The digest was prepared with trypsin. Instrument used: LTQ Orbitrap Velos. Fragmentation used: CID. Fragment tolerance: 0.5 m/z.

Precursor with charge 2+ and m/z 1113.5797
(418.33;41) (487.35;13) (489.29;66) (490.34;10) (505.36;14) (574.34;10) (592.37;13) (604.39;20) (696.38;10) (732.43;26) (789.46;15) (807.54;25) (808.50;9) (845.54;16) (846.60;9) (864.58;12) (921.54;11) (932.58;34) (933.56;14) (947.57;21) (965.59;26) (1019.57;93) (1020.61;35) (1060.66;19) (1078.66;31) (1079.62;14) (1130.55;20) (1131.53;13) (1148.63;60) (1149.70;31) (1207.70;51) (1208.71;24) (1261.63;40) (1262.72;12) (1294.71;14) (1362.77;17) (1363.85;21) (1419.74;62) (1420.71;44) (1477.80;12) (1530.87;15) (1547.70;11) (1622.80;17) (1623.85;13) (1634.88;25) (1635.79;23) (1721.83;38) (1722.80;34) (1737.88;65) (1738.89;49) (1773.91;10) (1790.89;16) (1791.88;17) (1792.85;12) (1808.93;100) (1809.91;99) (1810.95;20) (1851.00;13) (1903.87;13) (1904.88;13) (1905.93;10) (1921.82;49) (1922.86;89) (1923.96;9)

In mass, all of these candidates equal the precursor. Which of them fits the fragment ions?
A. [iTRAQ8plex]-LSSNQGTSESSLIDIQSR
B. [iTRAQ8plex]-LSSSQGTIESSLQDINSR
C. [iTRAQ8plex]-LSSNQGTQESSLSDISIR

B fits best.

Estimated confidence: 0.99
Peak identities:
489.29 → y(4)
604.39 → y(5) +D
732.43 → y(6) +Q
845.54 → y(7) +L
932.58 → y(8) +S
1019.57 → y(9) +S
1148.63 → y(10) +E
1261.63 → y(11) +I
1362.77 → y(12) +T
1419.74 → y(13) +G
1547.70 → y(14) +Q
1634.88 → y(15) +S
1721.83 → y(16) +S
1808.93 → y(17) +S
418.33 → b(1) +[iTRAQ8plex]-L
505.36 → b(2) +S
592.37 → b(3) +S
807.54 → b(5) +SQ
864.58 → b(6) +G
965.59 → b(7) +T
1078.66 → b(8) +I
1207.70 → b(9) +E
1294.71 → b(10) +S
1622.80 → b(13) +SLQ
1737.88 → b(14) +D
1851.00 → b(15) +I
1130.55 → y(10)-H2O
1530.87 → y(14)-NH3
1790.89 → y(17)-H2O
487.35 → b(2)-H2O
574.34 → b(3)-H2O
789.46 → b(5)-H2O
947.57 → b(7)-H2O
1060.66 → b(8)-H2O
1363.85 → b(11)-H2O
1477.80 → b(12)-NH3
490.34 → y(4) 13C
808.50 → b(5) 13C
933.56 → y(8) 13C
1020.61 → y(9) 13C
1079.62 → b(8) 13C
1131.53 → y(10)-H2O 13C
1149.70 → y(10) 13C
1208.71 → b(9) 13C
1262.72 → y(11) 13C
1420.71 → y(13) 13C
1623.85 → b(13) 13C
1635.79 → y(15) 13C
1722.80 → y(16) 13C
1738.89 → b(14) 13C
1809.91 → y(17) 13C